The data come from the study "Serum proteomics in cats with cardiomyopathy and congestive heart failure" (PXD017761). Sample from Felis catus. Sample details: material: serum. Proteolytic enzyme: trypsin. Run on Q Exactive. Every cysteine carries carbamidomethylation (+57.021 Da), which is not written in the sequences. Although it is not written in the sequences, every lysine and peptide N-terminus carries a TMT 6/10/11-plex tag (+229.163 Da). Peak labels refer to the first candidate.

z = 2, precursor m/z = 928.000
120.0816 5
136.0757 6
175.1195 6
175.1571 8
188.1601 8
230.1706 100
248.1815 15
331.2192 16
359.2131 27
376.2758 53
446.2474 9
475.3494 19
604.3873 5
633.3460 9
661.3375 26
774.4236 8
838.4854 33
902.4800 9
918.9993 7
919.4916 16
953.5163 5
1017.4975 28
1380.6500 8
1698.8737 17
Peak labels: immonium F 120.0816; whole tag 230.1706; a1 331.2192; b1 359.2131; y1 376.2758; b2 446.2474; y2 475.3494; y3 604.3873; a5 633.3460; b5 661.3375; b6 774.4236; y5 838.4854; b7 902.4800; prec-H2O^2 918.9993; prec-NH3^2 919.4916; y6 953.5163; b8 1017.4975; b11 1380.6500
Hits:
1. ESGGTLQN[Deamidated]SFEVK 0.99
Mods: deamidation on N8; Elemental formula: C75[13C]8H133N17[15N]2O28; Theoretical neutral mass: 1853.9777 Da; Matched intensity: 86%; Bond coverage: 9 of 12; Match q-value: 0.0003; From protein: Pregnancy zone protein-like (PZP, A0ABI7YCX2); Observed mass: 1853.985 Da; Residues the ladder does not order: G3-T5, S9-F10